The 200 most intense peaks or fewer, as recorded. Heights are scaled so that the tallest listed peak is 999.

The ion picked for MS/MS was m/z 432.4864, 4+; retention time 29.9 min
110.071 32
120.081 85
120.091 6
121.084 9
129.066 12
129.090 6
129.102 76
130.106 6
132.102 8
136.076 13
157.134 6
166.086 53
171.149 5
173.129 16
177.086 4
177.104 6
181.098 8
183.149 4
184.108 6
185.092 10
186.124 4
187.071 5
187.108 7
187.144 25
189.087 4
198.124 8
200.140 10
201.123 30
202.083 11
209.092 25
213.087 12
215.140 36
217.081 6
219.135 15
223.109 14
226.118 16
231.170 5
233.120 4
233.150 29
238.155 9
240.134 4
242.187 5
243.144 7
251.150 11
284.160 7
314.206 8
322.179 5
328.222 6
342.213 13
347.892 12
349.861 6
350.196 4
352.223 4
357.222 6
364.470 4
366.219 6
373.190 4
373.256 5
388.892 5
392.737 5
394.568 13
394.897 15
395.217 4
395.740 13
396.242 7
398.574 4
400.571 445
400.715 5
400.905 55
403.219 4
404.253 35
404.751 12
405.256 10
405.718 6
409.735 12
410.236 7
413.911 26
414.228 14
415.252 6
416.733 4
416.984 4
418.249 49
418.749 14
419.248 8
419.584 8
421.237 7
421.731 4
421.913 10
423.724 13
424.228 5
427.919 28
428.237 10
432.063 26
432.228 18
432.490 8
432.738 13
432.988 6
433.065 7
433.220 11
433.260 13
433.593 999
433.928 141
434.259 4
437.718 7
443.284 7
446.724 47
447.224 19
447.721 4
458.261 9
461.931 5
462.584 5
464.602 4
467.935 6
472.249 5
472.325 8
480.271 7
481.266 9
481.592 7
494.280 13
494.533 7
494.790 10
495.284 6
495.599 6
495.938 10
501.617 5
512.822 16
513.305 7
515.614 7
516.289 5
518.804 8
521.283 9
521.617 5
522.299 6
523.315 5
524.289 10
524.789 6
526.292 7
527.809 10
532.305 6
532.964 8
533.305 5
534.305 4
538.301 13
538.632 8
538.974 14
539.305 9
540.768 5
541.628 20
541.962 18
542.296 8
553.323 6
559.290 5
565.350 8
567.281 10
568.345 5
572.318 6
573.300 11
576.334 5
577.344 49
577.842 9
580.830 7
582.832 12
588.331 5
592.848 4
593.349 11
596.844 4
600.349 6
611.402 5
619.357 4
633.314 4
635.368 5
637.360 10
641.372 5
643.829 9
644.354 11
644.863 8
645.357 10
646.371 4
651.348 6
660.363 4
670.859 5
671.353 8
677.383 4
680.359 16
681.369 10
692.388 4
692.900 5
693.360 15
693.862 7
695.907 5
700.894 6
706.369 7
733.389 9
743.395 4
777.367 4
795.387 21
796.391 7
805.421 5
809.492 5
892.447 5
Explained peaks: {"120.081": "imm. F", "166.086": "y1", "418.249": "b7^2+", "446.724": "y8^2+", "110.071": "imm. H", "795.387": "y7", "447.224": "y8^2+ 13C", "680.359": "y6", "226.118": "b2-NH3", "693.360": "y12^2+", "223.109": "y2", "418.749": "b7^2+ 13C", "494.280": "int(VTRH)", "342.213": "b3", "538.301": "y14^3+", "409.735": "b7-NH3^2+", "567.281": "y5", "681.369": "y6 13C", "524.289": "b9^2+", "495.938": "y13^3+ 13C", "643.829": "y11^2+", "521.283": "b14^3+", "121.084": "imm. F 13C", "458.261": "b8-NH3^2+", "538.632": "y14^3+ 13C", "419.248": "b7^2+ 13C2", "580.830": "b10^2+", "796.391": "y7 13C", "693.862": "y12^2+ 13C", "437.718": "y8-H2O^2+", "410.236": "b7-NH3^2+ 13C", "243.144": "b2", "495.599": "y13^3+", "349.861": "b9^3+", "495.284": "int(VTRH) 13C", "357.222": "int(VTR)", "524.789": "b9^2+ 13C", "572.318": "b10-NH3^2+", "521.617": "b14^3+ 13C", "892.447": "y8", "395.217": "int(TRH)", "447.721": "y8^2+ 13C2", "777.367": "y7-H2O", "350.196": "b9^3+ 13C"}
First choice: NKVVTRHPDLKTDGF
Certainty: 99%
Close rivals: none in contention
Mass error: +0.2 ppm | Explained intensity: 17% | Bonds covered: 10 of 14 | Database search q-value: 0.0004 | Protein: Calpain small subunit 1 (CAPNS1, P04632) | Stretches of unproven order: T5-H7, K11-D13

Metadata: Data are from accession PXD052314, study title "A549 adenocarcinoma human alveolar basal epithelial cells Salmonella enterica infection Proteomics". Species in the dataset: Escherichia coli and Homo sapiens. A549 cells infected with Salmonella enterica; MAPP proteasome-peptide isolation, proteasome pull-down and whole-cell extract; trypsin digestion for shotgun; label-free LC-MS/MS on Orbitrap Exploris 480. Sample conditions: strain: A549; material: cells. The peptides were measured without protease digestion. Recorded with HCD fragmentation (instrument: Orbitrap Exploris 480).